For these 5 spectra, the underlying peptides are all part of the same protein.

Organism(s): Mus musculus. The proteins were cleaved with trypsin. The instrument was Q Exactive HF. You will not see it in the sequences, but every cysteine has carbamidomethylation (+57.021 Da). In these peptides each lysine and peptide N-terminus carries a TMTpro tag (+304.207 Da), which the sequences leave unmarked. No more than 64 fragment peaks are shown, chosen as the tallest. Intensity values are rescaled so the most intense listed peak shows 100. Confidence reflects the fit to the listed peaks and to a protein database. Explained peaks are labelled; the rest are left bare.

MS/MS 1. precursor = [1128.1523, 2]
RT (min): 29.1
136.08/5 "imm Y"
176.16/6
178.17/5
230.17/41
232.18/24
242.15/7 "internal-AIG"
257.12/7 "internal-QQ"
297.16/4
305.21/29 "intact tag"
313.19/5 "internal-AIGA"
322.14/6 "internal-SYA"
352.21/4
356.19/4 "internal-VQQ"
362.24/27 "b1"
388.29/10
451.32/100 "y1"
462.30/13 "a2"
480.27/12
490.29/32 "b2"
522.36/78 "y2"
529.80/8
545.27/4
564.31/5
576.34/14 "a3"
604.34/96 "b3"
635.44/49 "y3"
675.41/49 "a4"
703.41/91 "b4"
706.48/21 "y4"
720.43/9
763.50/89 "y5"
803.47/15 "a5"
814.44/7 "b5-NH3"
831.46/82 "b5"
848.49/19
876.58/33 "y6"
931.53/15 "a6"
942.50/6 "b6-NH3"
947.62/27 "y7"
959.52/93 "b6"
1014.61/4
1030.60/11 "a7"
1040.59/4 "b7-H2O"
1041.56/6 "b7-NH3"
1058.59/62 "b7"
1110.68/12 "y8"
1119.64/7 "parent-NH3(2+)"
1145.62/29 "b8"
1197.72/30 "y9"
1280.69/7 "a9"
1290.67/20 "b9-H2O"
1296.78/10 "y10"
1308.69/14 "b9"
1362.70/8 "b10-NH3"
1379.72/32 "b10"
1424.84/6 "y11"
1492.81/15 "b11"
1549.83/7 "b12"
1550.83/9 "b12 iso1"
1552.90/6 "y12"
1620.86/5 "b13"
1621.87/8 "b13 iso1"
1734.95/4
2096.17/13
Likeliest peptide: GQNVQQVSYAIGALAK (confidence 99%)

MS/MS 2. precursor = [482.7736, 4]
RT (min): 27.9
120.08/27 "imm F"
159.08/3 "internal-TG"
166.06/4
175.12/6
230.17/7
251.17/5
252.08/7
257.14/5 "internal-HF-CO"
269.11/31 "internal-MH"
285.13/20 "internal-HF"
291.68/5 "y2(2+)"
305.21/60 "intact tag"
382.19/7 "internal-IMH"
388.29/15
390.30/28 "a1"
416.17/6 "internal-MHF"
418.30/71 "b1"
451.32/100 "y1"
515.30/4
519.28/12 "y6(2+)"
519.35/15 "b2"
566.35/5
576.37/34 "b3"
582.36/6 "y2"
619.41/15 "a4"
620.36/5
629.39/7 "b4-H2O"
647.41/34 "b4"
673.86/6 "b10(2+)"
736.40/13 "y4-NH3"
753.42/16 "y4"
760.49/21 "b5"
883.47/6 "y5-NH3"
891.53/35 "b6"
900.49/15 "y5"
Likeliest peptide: LTGAIMHFGNMK (confidence 99%)

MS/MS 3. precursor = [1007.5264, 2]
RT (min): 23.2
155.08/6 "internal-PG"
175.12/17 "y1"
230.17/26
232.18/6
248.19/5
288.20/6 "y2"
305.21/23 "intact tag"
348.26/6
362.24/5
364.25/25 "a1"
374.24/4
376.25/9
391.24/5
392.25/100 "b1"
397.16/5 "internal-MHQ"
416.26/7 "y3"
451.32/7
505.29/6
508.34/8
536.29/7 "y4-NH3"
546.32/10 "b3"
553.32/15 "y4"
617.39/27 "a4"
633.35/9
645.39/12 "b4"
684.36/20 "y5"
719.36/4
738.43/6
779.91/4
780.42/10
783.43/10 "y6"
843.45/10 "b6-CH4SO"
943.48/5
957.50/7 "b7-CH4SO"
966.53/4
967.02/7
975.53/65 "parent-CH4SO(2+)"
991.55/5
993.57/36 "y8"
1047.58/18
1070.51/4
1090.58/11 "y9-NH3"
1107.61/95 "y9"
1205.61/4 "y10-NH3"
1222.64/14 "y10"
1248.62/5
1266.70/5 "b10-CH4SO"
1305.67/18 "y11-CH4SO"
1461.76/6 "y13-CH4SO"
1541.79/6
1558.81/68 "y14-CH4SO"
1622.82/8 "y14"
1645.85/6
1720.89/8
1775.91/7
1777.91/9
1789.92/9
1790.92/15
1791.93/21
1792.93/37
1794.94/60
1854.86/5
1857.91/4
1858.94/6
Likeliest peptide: SPGVM[+15.9949]DNPLVMHQLR (confidence 99%)

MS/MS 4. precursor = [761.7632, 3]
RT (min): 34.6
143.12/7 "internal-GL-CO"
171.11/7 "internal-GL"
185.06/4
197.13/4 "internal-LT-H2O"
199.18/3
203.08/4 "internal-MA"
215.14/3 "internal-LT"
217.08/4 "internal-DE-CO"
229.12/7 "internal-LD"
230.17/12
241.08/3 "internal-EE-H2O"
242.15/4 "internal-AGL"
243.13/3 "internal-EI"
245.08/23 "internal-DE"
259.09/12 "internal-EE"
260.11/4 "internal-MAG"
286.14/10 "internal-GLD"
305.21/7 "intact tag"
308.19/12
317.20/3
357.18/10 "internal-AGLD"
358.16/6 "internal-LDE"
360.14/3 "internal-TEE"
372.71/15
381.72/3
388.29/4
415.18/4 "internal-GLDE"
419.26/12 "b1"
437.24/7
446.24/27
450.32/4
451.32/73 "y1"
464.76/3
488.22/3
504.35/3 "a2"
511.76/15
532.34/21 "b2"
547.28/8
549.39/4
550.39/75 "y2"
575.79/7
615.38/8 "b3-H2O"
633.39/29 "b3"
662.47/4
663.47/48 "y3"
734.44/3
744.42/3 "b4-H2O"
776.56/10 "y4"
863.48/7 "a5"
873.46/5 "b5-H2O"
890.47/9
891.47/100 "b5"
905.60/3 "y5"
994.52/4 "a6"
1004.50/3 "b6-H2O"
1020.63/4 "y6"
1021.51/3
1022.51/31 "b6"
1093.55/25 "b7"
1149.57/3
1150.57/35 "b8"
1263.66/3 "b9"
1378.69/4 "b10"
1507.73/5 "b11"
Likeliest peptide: NLTEEMAGLDEIIVK (confidence 99%)

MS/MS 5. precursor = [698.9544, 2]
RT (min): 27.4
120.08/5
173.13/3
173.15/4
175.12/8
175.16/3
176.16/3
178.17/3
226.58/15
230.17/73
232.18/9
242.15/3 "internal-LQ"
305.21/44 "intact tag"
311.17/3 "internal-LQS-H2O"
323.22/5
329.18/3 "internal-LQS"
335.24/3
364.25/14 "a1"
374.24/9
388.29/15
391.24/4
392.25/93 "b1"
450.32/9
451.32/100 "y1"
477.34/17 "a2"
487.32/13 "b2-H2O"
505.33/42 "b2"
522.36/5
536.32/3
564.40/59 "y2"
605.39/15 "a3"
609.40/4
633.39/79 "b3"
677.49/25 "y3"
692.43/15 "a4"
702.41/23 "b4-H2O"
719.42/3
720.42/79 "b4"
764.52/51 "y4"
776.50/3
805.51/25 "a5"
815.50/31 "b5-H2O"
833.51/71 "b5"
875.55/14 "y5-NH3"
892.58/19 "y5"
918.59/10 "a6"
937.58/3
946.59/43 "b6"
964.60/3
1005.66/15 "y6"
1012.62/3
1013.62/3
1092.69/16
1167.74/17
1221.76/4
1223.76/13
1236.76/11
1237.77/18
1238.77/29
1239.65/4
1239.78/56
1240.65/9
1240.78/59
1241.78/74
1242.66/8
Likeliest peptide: SLQSLLK (confidence 99%)

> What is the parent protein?
Myosin-7 (Myh7, Q91Z83).